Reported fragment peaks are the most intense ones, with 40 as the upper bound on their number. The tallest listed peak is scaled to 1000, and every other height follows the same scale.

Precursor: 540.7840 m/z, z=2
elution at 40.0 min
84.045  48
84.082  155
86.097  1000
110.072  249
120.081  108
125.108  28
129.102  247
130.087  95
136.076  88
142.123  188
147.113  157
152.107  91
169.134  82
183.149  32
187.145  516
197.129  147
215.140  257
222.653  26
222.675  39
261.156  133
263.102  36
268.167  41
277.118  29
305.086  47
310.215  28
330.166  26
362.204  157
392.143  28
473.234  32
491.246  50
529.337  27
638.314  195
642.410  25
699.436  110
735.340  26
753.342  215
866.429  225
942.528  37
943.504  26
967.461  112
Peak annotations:
147.113 → y1 +K
261.156 → y2 +N
362.204 → y3 +T
491.246 → y4 +E
638.314 → y5 +F
753.342 → y6 +D
866.429 → y7 +L
967.461 → y8 +T
215.140 → b2 +LT
129.102 → y1-18
130.087 → y1-17
473.234 → y4-18
735.340 → y6-18
197.129 → b2-18
310.215 → b3-18
187.145 → a2
263.102 → internal DF
277.118 → internal FE
330.166 → internal TLD
392.143 → internal DFE
84.045 → immonium E-18
84.082 → immonium K-17
86.097 → immonium L/I
120.081 → immonium F
First choice: LTLDFETNK 99%
Mods: none
Error: +3.3 ppm
Measured neutral mass: 1079.553 Da
Residues whose order the peaks leave open: none

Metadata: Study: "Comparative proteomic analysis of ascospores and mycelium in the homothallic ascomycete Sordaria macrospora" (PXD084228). organism=Sordaria macrospora. Conditions of this sample: genotype: wild type; medium: SWG medium. Protein cleavage by trypsin. Setup: Q Exactive HF, HCD.